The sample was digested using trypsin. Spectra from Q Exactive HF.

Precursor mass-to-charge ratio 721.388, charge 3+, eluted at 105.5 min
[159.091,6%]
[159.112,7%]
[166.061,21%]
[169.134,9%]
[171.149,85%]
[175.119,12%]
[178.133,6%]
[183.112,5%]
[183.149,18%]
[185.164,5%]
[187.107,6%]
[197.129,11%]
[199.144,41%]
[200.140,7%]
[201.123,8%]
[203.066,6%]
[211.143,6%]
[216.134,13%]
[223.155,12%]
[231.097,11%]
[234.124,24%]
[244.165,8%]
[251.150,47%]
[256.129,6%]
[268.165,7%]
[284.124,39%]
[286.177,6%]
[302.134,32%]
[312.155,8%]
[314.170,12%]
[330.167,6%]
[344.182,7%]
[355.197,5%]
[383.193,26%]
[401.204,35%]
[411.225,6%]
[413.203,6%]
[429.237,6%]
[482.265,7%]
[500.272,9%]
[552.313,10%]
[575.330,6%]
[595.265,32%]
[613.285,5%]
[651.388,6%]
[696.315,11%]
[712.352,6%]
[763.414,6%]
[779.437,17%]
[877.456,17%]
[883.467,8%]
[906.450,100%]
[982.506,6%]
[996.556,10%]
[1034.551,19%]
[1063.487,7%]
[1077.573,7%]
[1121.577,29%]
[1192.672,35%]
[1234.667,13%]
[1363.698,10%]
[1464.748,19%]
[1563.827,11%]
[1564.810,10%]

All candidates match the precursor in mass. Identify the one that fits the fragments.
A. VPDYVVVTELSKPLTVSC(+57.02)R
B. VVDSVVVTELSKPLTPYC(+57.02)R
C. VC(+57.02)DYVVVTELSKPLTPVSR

Option B. Ion matches (b and y): 3 for A, 15 for B and 1 for C.

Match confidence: 99%
Ions assigned:
175.119 → y1 +R
595.265 → y4 +PYC(+57.02)
696.315 → y5 +T
906.450 → y7 +PL
1034.551 → y8 +K
1121.577 → y9 +S
1234.667 → y10 +L
1363.698 → y11 +E
1464.748 → y12 +T
1563.827 → y13 +V
982.506 → y17^2
199.144 → b2 +VV
314.170 → b3 +D
401.204 → b4 +S
500.272 → b5 +V
383.193 → b4-18
482.265 → b5-18
171.149 → a2
286.177 → a3
159.112 → internal SV-28
183.112 → internal VT-18
183.149 → internal PL-28
187.107 → internal SV
201.123 → internal VT
203.066 → internal DS
211.143 → internal PL
216.134 → internal SK
231.097 → internal TE
284.124 → internal VDS-18
302.134 → internal VDS
312.155 → internal VTE-18
330.167 → internal VTE
344.182 → internal TEL
429.237 → internal VVTE